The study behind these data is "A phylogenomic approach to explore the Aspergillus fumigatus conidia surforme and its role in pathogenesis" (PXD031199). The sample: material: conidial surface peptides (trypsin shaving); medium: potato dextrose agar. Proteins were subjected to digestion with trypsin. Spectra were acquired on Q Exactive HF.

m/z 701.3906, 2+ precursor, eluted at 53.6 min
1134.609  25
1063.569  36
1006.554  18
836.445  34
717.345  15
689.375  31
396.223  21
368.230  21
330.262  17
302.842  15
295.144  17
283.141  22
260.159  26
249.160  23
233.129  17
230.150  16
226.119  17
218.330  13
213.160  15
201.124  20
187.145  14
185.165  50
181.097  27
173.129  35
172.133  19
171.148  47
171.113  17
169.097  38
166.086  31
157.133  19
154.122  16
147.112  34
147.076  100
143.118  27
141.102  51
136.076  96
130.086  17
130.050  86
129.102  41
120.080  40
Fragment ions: 120.080 is imm(F), 129.102 is y1-18, 130.086 is y1-17, 143.118 is a2, 147.112 is y1, 171.113 is b2, 226.119 is int PAG, 283.141 is int PAGG, 368.230 is a5, 396.223 is b5, 689.375 is y7, 836.445 is y8, 1006.554 is y10, 1063.569 is y11, 1134.609 is y12
Ranking: {"GIPAGGLFTGAEAIK": "50%", "GIPAGGIFTGAEAIK": "50%"}
Precursor neutral mass: 1400.767 Da